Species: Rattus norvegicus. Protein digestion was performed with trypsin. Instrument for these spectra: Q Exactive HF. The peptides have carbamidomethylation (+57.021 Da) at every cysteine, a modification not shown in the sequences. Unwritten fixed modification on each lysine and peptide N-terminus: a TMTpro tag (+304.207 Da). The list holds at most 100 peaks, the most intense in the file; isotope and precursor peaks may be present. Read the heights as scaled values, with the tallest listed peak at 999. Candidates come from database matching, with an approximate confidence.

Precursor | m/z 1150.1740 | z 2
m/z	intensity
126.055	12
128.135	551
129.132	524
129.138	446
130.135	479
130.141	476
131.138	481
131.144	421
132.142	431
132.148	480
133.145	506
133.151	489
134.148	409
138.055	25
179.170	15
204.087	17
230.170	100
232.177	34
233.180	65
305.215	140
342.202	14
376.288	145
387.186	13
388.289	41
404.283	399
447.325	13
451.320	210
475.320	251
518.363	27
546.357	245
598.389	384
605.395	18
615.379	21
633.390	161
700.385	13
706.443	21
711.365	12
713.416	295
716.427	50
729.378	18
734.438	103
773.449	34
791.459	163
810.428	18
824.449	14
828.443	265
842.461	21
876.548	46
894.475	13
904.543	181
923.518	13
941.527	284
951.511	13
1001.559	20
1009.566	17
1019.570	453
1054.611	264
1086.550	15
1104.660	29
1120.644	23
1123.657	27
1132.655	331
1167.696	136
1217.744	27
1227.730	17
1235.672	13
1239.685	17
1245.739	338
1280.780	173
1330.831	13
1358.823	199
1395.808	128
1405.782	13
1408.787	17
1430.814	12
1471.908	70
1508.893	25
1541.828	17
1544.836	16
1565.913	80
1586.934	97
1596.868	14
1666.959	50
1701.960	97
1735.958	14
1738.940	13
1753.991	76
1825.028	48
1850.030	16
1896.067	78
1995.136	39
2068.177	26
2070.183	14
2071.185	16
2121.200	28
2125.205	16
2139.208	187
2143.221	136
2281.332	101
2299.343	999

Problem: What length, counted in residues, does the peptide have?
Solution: 16 residues in total.

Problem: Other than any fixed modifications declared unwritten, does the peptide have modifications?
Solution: No, none.

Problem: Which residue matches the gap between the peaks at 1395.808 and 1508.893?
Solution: It works out to 113.085, which fits leucine or isoleucine (L/I) (residue mass 113.084).

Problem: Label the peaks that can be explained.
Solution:
y1	451.320
y2	598.389
y3	713.416
y4	828.443
y5	941.527
y6	1054.611
y7	1167.696
y8	1280.780
y9	1395.808
y10	1508.893
y11	1565.913
y12	1666.959
y13	1753.991
y14	1825.028
y15	1896.067
b1	404.283
b2	475.320
b3	546.357
b4	633.390
b5	734.438
b6	791.459
b7	904.543
b8	1019.570
b9	1132.655
b10	1245.739
b11	1358.823
b12	1471.908
b13	1586.934
b14	1701.960
y4-H2O	810.428
y5-H2O	923.518
b4-H2O	615.379
b5-H2O	716.427
b6-H2O	773.449
b8-H2O	1001.559
b10-H2O	1227.730
a1	376.288
a2	447.325
a3	518.363
a4	605.395
a5	706.443
a7	876.548
a9	1104.660
a10	1217.744
a11	1330.831
parent	2299.343
int(IDL)	342.202
int(TGID)	387.186
intact tag	305.215
reporter ion	128.135
reporter ion	129.132
reporter ion	129.138
reporter ion	130.135
reporter ion	130.141
reporter ion	131.138
reporter ion	131.144
reporter ion	132.142
reporter ion	132.148
reporter ion	133.145
reporter ion	133.151
reporter ion	134.148

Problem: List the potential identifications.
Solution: VAASTGIDLLLLDDFK (confidence 99%)